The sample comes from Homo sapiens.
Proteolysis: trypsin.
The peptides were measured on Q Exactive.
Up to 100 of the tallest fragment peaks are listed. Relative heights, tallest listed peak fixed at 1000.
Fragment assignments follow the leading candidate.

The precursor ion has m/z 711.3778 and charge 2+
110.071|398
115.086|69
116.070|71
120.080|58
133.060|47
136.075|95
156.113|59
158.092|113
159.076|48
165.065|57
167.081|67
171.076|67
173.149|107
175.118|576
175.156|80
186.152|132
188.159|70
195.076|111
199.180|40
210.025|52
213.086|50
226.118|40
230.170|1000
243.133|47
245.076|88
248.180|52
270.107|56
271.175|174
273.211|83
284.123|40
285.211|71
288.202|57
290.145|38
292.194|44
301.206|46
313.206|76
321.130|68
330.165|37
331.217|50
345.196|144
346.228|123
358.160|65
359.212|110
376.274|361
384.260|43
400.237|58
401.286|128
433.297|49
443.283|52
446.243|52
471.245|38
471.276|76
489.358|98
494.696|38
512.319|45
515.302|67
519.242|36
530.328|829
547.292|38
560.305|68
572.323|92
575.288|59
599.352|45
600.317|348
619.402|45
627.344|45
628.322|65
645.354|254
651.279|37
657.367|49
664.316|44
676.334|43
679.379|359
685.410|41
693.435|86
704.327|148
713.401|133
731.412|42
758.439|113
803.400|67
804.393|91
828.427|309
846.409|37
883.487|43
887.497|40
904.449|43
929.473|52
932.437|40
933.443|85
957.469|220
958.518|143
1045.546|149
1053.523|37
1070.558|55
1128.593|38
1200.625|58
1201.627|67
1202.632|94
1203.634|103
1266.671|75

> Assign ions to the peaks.
175.118,y1 +R
288.202,y2 +I
401.286,y3 +I
530.328,y4 +E
645.354,y5 +N[Deamidated]
758.439,y6 +I
958.518,y8 +AE
1045.546,y9 +S
664.316,b4
158.092,y1-NH3
271.175,y2-NH3
384.260,y3-NH3
512.319,y4-H2O
627.344,y5-H2O
628.322,y5-NH3
471.245,y8-NH3++
400.237,b2-CH4SO
471.276,b3-CH4SO
600.317,b4-CH4SO
713.401,b5-CH4SO
828.427,b6-CH4SO
957.469,b7-CH4SO
1070.558,b8-CH4SO
679.379,p-CH4SO++
358.160,int EIN[Deamidated]
230.170,intact tag

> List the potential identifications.
[TMT6plex]-M[Oxidation]SAEIN[Deamidated]EIIR
Certainty: 99%
Other candidates: none

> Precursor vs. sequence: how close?
m/z (calc) = 711.3790; error = -1.7 ppm.

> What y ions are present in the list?
y1, y2, y3, y4, y5, y6, y8 and y9.

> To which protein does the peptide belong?
Vinculin (VCL, P18206), residues 237 to 246.